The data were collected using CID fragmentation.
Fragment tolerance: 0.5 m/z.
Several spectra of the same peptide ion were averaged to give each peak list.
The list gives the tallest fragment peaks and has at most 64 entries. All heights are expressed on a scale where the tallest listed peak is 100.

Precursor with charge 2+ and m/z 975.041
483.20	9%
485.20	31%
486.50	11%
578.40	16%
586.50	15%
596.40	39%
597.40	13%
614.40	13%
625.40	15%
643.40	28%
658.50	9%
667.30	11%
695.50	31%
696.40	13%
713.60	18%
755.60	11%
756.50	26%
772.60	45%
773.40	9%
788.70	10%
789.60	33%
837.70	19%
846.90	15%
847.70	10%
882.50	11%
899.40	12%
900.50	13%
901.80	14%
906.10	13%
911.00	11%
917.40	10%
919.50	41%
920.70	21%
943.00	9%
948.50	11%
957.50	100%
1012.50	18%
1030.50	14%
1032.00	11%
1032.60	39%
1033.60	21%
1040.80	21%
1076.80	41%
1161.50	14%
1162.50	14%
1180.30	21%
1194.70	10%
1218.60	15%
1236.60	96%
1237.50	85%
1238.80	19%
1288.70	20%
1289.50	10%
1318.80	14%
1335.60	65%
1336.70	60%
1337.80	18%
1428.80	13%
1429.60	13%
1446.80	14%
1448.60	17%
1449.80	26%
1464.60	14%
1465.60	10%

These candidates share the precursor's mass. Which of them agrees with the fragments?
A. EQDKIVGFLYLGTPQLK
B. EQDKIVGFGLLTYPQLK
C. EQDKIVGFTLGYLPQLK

A (EQDKIVGFLYLGTPQLK).

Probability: 99%
Labelled peaks: y4 485.20; y6 +GT 643.40; y7 +L 756.50; y8 +Y 919.50; y9 +L 1032.60; y11 +GF 1236.60; y12 +V 1335.60; b5 614.40; b6 +V 713.60; b8 +GF 917.40; b9 +L 1030.50; b13 1464.60; y6-H2O 625.40; b4-H2O 483.20; b5-H2O 596.40; b6-H2O 695.50; b8-H2O 899.40; b8-NH3 900.50; b9-H2O 1012.50; b11-H2O 1288.70; b13-H2O 1446.80; y5 or a5 586.50; b5-H2O M+1 597.40; y9 M+1 1033.60; y11 M+1 1237.50; b11-H2O M+1 1289.50; y12 M+1 1336.70; b13 M+1 1465.60